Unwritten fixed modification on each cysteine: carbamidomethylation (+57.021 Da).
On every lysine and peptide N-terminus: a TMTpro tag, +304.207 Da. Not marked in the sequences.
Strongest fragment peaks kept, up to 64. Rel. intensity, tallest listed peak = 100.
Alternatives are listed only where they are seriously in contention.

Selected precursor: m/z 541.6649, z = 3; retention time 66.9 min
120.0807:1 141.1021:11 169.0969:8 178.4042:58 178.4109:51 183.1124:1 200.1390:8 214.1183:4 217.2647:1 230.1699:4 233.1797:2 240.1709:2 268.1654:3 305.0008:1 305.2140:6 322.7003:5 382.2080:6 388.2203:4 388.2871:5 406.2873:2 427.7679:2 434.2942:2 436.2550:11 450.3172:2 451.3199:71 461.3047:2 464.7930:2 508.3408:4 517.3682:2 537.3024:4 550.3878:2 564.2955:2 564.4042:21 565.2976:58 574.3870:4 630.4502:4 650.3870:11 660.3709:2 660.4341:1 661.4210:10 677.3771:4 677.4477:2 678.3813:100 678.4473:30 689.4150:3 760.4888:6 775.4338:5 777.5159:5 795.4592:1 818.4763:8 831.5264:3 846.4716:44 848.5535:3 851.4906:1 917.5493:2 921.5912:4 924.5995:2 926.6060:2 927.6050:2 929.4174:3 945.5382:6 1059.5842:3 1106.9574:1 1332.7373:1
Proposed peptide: MELPAVNLK 0.99
Mods: only the fixed ones
Elemental formula: C61[13C]14H129N13[15N]4O19S
Theoretical neutral mass: 1621.9722 Da
Error: +0.4 ppm
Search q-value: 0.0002
Protein: Type-1 angiotensin II receptor-associated protein (AGTRAP, Q6RW13)
Location: 1-9
Species: Homo sapiens
Order not shown by the fragments: none
Peaks accounted for:
678.38 → b3+
451.32 → y1+
565.30 → b2+
846.47 → b5+
678.45 → y3+
564.40 → y2+
436.26 → b1+
650.39 → a3+
141.10 → PA-CO internal
661.42 → y3-NH3+
169.10 → PA internal
818.48 → a5+
305.21 → intact tag
382.21 → PAVN internal
760.49 → y4-NH3+
945.54 → b6+
775.43 → b4+
777.52 → y4+
214.12 → VN internal
537.30 → a2+
831.53 → y5-NH3+
1059.58 → b7+
268.17 → PAV internal
848.55 → y5+
464.79 → y6-NH3++
660.37 → b3-H2O+
434.29 → y1-NH3+
917.55 → a6+
660.43 → y3-H2O+

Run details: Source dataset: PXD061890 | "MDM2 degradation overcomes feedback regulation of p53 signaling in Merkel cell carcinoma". The sample was prepared from Homo sapiens. Peptides were generated by digestion with trypsin. Spectra were recorded on Orbitrap Fusion Lumos using HCD fragmentation.